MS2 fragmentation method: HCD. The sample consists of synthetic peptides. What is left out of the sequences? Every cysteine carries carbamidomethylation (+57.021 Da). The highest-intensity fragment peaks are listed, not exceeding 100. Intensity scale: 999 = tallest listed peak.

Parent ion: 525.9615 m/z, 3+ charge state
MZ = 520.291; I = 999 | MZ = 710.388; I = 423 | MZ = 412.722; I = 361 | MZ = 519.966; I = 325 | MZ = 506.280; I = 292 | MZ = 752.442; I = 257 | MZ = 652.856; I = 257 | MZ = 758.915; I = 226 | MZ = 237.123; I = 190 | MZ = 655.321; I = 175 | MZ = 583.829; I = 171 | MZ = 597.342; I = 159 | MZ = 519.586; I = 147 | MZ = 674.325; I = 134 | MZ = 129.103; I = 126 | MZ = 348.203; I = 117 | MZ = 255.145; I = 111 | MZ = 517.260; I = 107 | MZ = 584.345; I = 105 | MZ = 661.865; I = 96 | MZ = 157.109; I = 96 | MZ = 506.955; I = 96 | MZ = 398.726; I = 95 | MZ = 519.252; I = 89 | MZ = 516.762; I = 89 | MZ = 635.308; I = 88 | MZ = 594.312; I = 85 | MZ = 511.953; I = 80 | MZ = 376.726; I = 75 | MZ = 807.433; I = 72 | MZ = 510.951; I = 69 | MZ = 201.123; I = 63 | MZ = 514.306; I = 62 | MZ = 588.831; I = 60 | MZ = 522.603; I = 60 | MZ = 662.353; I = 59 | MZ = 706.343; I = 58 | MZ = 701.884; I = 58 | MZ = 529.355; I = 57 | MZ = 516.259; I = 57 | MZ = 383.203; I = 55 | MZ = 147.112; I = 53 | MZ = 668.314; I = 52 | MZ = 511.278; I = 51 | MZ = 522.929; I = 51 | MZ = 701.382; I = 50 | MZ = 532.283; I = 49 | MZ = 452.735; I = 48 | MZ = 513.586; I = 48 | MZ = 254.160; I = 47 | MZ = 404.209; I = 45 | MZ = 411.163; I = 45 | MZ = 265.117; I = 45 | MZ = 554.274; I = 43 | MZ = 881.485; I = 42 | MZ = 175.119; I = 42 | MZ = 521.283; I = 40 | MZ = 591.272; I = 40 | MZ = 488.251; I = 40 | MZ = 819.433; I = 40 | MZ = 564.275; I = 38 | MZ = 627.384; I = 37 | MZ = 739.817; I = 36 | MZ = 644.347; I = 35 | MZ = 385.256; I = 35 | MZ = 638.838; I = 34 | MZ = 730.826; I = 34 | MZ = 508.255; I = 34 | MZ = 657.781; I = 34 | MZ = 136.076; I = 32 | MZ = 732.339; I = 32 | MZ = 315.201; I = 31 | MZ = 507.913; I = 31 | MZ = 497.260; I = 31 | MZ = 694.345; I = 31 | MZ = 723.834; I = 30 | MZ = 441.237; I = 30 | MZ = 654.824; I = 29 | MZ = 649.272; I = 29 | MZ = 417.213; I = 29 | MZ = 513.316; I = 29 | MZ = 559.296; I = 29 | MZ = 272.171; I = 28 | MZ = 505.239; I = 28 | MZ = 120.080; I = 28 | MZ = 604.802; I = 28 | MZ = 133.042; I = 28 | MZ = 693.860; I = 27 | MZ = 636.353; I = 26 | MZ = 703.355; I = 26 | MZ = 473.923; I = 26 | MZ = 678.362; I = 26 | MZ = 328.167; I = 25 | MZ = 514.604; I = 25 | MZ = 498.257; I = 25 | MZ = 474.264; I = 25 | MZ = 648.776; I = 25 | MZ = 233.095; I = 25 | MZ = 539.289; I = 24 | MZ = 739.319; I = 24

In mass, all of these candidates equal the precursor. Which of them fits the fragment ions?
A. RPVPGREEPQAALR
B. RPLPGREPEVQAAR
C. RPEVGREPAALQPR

Pick C, RPEVGREPAALQPR. Count the b and y ions that match: 5 for A, 5 for B and 20 for C.

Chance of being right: 0.99
Annotated peaks: 520.291 (parent-NH3^3), 710.388 (y13^2), 412.722 (b7^2), 519.966 (parent-H2O^3), 752.442 (y7), 652.856 (b12^2), 597.342 (y11^2), 348.203 (b6^2), 255.145 (y2-NH3), 584.345 (y5), 661.865 (y12^2), 157.109 (y1-H2O), 376.726 (y7^2), 588.831 (b11^2), 701.884 (y13-NH3^2), 383.203 (b3), 701.382 (b13^2), 532.283 (b10^2), 452.735 (b8-NH3^2), 254.160 (b2), 404.209 (b7-NH3^2), 881.485 (y8), 175.119 (y1), 521.283 (b5-H2O), 488.251 (b9-NH3^2), 644.347 (b12-NH3^2), 441.237 (y8^2), 513.316 (y4), 272.171 (y2), 678.362 (b6-NH3), 539.289 (b5)